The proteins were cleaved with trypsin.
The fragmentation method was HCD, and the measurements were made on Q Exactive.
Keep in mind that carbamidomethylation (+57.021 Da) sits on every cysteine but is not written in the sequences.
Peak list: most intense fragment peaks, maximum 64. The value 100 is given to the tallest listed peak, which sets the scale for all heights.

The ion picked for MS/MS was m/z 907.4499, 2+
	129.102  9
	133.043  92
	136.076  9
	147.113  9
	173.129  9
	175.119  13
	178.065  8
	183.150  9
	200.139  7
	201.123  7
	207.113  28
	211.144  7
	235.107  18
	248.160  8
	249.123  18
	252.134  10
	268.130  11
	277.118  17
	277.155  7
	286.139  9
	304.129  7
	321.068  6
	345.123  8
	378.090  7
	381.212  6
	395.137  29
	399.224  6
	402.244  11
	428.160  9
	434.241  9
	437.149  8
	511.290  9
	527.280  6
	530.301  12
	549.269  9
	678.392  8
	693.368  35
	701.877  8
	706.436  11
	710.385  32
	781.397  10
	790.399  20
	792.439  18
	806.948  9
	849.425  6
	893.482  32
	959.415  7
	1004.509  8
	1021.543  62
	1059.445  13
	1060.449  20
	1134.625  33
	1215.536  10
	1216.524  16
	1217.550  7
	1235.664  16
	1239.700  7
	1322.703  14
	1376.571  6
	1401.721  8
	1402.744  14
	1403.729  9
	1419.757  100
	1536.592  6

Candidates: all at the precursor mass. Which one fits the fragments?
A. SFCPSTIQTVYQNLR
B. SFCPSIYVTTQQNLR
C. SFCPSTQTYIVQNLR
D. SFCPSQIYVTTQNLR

Option A. Matched b and y ions: 15 for A, 10 for B, 11 for C and 10 for D.

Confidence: confident, 99%
Interpreted peaks: immonium C(cam) (133.043), immonium Y (136.076), internal TV-CO (173.129), y1 (175.119), internal TV (201.123), a2 (207.113), b2 (235.107), internal PST-H2O (268.130), internal PST (286.139), internal CPS (345.123), b3 (395.137), internal PSTI (399.224), y3 (402.244), internal PSTIQ (527.280), y4 (530.301), y5 (693.368), y12-NH3^2+ (701.877), y12^2+ (710.385), y13-H2O^2+ (781.397), y13^2+ (790.399), y6 (792.439), y7 (893.482), y8-NH3 (1004.509), y8 (1021.543), y9 (1134.625), y10 (1235.664), y11 (1322.703), y12-NH3 (1402.744), y12 (1419.757)